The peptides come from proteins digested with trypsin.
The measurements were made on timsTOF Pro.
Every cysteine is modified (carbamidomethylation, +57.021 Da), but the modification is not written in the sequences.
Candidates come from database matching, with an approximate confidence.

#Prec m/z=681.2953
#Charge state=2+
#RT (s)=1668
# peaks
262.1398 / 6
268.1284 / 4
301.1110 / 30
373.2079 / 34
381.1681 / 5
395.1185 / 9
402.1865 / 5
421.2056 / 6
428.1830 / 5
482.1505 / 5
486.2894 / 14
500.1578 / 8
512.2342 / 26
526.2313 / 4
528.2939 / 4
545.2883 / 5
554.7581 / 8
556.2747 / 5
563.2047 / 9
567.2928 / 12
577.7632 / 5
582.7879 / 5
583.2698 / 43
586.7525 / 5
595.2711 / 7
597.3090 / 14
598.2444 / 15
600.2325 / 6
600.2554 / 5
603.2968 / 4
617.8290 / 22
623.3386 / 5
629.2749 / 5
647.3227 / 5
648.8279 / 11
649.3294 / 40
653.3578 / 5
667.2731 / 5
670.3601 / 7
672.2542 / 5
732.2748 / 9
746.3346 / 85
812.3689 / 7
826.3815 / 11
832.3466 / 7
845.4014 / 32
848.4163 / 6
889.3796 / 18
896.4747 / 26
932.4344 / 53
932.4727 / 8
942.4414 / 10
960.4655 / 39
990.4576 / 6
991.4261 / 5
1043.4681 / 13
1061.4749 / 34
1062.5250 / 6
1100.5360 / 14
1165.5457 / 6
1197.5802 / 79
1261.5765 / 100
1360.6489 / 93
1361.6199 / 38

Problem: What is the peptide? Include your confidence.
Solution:
#1 DGQESVYASYDK (0.99)

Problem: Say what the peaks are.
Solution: 262.1398 = y2+ | 301.1110 = b3+ | 421.2056 = int SVYA | 500.1578 = b5-NH3+ | 512.2342 = y4+ | 583.2698 = y5+ | 586.7525 = y10-NH3++ | 595.2711 = y10++ | 598.2444 = b6-H2O+ | 746.3346 = y6+ | 832.3466 = b8-H2O+ | 845.4014 = y7+ | 932.4344 = y8+ | 1043.4681 = y9-H2O+ | 1061.4749 = y9+
Probable second peptide in the scan: VPGM(ox)PEM(ox)TLPEK (2+), giving 373.2079 = y3+ | 486.2894 = y4+ | 960.4655 = y8+ | 1261.5765 = y11+